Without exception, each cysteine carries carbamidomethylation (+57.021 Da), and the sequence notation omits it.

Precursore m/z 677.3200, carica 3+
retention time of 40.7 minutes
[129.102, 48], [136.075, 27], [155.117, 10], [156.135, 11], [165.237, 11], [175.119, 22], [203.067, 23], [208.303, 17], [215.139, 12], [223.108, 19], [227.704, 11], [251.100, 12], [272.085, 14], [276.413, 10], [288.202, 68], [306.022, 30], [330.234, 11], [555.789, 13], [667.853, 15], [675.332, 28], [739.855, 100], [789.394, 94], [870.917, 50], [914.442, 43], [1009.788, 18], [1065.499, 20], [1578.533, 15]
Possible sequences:
1) SDSYVELSQYRDQHFR (fairly confident)
Modifications: none; Theoretical neutral mass: 2028.9290 Da; Matched intensity: 53%; Bonds covered: 6 of 15; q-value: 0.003; Protein: Nuclear cap-binding protein subunit 2 (NCBP2, P52298); Taxon: Homo sapiens; Precursor neutral mass: 2028.938 Da; Residues the ladder does not order: S1-D2, L7-F15
Annotated peaks:
- y_1, 175.119
- y_10++, 675.332
- y_11++, 739.855
- y_12++, 789.394
- y_13++, 870.917
- y_14++, 914.442
- b_2, 203.067
- b_3-H2O, 272.085
- Imm-Y, 136.075

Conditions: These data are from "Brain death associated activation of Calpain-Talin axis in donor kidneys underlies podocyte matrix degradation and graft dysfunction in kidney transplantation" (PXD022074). Taxon: Homo sapiens. Enzyme used for proteolysis: trypsin. The mass spectrometer was Q Exactive HF.